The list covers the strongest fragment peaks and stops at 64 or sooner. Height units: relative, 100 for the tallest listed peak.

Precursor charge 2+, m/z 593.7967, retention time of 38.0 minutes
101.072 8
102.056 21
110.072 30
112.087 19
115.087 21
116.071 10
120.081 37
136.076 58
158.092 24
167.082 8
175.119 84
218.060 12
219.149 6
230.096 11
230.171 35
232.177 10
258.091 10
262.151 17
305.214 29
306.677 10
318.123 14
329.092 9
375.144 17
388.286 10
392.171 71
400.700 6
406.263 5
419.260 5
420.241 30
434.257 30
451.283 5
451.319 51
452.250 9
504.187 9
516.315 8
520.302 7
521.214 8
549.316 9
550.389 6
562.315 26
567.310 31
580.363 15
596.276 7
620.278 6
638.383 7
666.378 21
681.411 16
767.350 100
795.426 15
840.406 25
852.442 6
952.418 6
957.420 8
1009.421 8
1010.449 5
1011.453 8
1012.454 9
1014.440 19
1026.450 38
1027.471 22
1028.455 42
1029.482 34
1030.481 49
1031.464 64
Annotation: y1 +R at 175.119, y3 +GC(+57.02) at 392.171, y4 +E at 521.214, y5 +V at 620.278, y6 +F at 767.350, b1 +(+304.21)-D at 420.241, b2 +F at 567.310, b3 +V at 666.378, b4 +E at 795.426, b5 +G at 852.442, y1-NH3 at 158.092, y2-NH3 at 318.123, y3-NH3 at 375.144, y4-NH3 at 504.187, a3 at 638.383, immonium E at 102.056, immonium R-NH3 at 112.087, immonium F at 120.081, intact tag at 305.214
Candidate: (+304.21)-DFVEGC(+57.02)R (confidence 0.99)
Elemental formula: C44[13C]7H80N12[15N]2O16S
Monoisotopic mass: 1185.5773 Da
Bond coverage: 6 of 6
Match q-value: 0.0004
Precursor neutral mass: 1185.579 Da

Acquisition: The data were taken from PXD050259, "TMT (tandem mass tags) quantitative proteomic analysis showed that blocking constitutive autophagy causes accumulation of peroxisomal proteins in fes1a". The sample originates from Arabidopsis thaliana. Conditions of this sample: material: seedlings; medium: MS solid medium. Proteins were subjected to digestion with trypsin. The spectra come from Q Exactive HF, and fragmentation was by HCD.